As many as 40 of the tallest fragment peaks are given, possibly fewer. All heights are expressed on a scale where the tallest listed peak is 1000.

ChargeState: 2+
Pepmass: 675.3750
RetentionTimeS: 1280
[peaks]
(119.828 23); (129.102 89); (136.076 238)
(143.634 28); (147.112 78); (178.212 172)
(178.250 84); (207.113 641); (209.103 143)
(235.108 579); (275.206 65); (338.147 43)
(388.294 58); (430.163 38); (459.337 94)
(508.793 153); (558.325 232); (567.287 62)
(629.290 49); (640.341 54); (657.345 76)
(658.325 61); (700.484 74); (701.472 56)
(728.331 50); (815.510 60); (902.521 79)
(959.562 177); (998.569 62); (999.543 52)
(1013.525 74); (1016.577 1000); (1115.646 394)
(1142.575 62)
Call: AYVGGSDLQALKK
ID confidence: very high
Error: +0.3 ppm | Share of listed intensity explained: 79% | Bond coverage: 10 of 12 | Specificity: one end was not made by the enzyme
Fragment matches:
y10	1016.577
a2	207.113
b2	235.108
y11	1115.646
immonium Y	136.076
y11^2	558.325
y9	959.562
y10^2	508.793
y4	459.337
y1-18	129.102
y8	902.521
y1	147.112
y6	700.484
y2	275.206
y10-18	998.569
y7	815.510
y3	388.294
y10-17	999.543

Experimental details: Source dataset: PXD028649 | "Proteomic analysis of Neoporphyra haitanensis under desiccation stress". The sample was taken from Pyropia haitanensis. Protein cleavage by trypsin. Spectra were recorded on Orbitrap Fusion Lumos using HCD fragmentation.